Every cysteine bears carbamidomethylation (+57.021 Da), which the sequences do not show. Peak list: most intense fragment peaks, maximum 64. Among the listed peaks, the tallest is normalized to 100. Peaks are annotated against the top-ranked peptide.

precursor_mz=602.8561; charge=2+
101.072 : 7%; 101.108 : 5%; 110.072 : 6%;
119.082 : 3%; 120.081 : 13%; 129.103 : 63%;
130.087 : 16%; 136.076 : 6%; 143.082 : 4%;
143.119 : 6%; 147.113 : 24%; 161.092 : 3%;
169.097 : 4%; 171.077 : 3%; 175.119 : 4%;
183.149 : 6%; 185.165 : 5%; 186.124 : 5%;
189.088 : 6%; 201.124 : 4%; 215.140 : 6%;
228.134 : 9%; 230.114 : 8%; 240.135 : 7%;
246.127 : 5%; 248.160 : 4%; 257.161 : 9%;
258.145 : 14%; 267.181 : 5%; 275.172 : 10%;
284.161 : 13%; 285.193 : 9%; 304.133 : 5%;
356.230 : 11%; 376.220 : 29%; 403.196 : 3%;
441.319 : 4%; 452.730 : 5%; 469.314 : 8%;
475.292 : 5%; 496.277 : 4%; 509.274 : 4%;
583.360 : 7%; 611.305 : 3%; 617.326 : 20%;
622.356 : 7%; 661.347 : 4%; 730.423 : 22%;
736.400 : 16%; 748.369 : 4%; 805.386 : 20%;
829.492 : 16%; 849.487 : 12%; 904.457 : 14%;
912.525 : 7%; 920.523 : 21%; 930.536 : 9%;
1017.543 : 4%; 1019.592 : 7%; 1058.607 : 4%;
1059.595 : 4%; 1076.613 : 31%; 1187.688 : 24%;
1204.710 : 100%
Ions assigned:
* 147.113 = y(1)
* 275.172 = y(2)
* 376.220 = y(3)
* 475.292 = y(4)
* 622.356 = y(5)
* 736.400 = y(6)
* 849.487 = y(7)
* 920.523 = y(8)
* 1019.592 = y(9)
* 1076.613 = y(10)
* 186.124 = b(2)
* 285.193 = b(3)
* 356.230 = b(4)
* 469.314 = b(5)
* 583.360 = b(6)
* 730.423 = b(7)
* 829.492 = b(8)
* 930.536 = b(9)
* 1058.607 = b(10)
* 129.103 = y(1)-H2O
* 130.087 = y(1)-NH3
* 257.161 = y(2)-H2O
* 258.145 = y(2)-NH3
* 1059.595 = y(10)-NH3
* 169.097 = b(2)-NH3
* 267.181 = b(3)-H2O
* 912.525 = b(9)-H2O
* 101.108 = a(1)
* 441.319 = a(5)
* 1204.710 = parent
* 201.124 = internal VT
* 228.134 = internal IN
* 230.114 = internal TQ
* 101.072 = immonium Q
* 120.081 = immonium F
Hits:
#1 KGVAINFVTQK [99%]
PTMs: none
Molecular formula: C55H93N15O15
Share of listed intensity explained: 72%
Bond coverage: 10 of 10
Precursor neutral mass: 1203.698 Da

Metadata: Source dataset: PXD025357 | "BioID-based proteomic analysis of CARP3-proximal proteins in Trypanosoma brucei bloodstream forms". Origin (species): Trypanosoma brucei. Sample conditions: material: cells; time: bloodstream form. Digestion protease: trypsin. Analysis was carried out on Q Exactive. Where isotope peaks gave a fragment's charge, it was converted to its singly charged m/z.